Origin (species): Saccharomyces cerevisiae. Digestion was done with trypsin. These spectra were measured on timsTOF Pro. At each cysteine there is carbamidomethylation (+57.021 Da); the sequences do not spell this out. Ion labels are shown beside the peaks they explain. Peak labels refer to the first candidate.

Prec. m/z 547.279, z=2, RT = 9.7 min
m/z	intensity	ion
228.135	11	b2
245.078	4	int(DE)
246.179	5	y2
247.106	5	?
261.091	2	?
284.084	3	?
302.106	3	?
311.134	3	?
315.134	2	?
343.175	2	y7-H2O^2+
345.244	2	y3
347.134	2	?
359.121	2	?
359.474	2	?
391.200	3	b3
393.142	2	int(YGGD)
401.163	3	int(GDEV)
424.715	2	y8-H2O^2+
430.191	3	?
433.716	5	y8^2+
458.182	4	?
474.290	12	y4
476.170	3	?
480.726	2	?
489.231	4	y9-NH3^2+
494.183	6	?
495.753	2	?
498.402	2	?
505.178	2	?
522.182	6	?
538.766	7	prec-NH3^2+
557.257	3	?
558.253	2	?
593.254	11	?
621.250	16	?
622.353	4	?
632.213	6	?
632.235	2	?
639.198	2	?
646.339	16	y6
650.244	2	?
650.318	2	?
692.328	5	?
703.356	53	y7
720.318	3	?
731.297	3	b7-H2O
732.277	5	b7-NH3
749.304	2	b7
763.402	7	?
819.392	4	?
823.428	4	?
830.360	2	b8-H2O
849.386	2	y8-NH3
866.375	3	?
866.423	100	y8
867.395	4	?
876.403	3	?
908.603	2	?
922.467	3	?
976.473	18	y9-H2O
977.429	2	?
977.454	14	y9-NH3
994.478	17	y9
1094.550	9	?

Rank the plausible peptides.
VQYGGDEVVK
Chance of being right: 99%

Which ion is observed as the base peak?
m/z 866.423: y8, the last 8 residues (YGGDEVVK), charge 1+.

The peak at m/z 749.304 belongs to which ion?
The signal at m/z 749.304 corresponds to b7, namely the first 7 residues (VQYGGDE), charge 1+.

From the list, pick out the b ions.
b2, b3 and b7.